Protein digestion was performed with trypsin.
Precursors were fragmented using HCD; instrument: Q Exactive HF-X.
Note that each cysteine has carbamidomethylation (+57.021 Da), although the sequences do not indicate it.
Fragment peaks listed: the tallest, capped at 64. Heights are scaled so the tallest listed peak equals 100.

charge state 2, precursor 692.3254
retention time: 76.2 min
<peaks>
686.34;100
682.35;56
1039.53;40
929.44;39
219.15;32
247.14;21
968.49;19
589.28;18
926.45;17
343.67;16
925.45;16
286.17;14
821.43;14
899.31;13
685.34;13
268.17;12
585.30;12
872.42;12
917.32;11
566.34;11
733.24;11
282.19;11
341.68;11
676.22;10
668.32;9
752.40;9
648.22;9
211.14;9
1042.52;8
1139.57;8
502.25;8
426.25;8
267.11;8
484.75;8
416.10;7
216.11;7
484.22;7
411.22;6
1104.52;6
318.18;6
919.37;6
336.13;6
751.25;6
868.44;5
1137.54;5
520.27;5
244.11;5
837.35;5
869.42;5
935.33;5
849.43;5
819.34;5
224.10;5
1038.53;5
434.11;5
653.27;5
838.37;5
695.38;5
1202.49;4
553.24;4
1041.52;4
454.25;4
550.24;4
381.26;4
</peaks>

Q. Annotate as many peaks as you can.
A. 219.15 a2, 247.14 b2, 318.18 b3, 381.26 y3, 411.22 y8-H3PO4^2, 484.75 y9-H3PO4^2, 520.27 y10-H3PO4^2, 566.34 y5, 695.38 y6, 752.40 y7, 821.43 y8-H3PO4, 968.49 y9-H3PO4, 1039.53 y10-H3PO4

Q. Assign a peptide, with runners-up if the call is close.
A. FVAFS[Phospho]GEGQSLR[Label:13C(6)] [confident]